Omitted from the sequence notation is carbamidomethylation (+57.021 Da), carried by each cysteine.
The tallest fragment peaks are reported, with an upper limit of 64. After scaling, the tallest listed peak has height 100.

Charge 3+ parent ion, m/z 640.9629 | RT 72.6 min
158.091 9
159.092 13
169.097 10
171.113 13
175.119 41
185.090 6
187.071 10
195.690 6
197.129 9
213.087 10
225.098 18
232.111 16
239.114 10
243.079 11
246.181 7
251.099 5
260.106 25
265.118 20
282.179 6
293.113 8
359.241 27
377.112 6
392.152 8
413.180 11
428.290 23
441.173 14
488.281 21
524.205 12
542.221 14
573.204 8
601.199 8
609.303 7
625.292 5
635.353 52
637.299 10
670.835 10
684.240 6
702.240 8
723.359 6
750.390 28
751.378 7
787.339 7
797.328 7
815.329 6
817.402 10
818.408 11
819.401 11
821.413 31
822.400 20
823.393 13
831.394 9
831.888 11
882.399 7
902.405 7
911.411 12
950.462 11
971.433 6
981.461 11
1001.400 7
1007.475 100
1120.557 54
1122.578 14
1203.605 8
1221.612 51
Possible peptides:
1. VCTDSHTIGEADFEALR [99%]
Modified residues: only the fixed ones
Formula: C80H125N23O30S
Calculated monoisotopic mass: 1919.8683 Da
Precursor error: -0.8 ppm
Intensity explained: 65%
Species: Cupriavidus metallidurans
Observed mass: 1919.867 Da
Residues whose order the peaks leave open: T3-D4, S5-H6, A15-L16
Assigned peaks:
y1-NH3 158.091
int. IG 171.113
y1 175.119
int. GE 187.071
int. SH 225.098
a2 232.111
int. HT 239.114
b2 260.106
y3 359.241
int. CTD 377.112
b7-H2O++ 392.152
int. TDSH 441.173
y4 488.281
y5 635.353
y12-H2O++ 670.835
y13++ 723.359
y6 750.390
y7 821.413
y15-H2O++ 822.400
y15++ 831.394
y15++ 13C 831.888
y16-H2O++ 902.405
y16++ 911.411
y8 950.462
b9 971.433
y9 1007.475
y10 1120.557
y11-H2O 1203.605
y11 1221.612

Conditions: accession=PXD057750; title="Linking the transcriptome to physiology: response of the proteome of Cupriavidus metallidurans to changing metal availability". The biological source of the sample is Cupriavidus metallidurans CH34. Conditions of this sample: medium: Tris-buffered mineral salt medium with sodium gluconate. Digested with trypsin. Measured on Orbitrap Exploris 480 (HCD).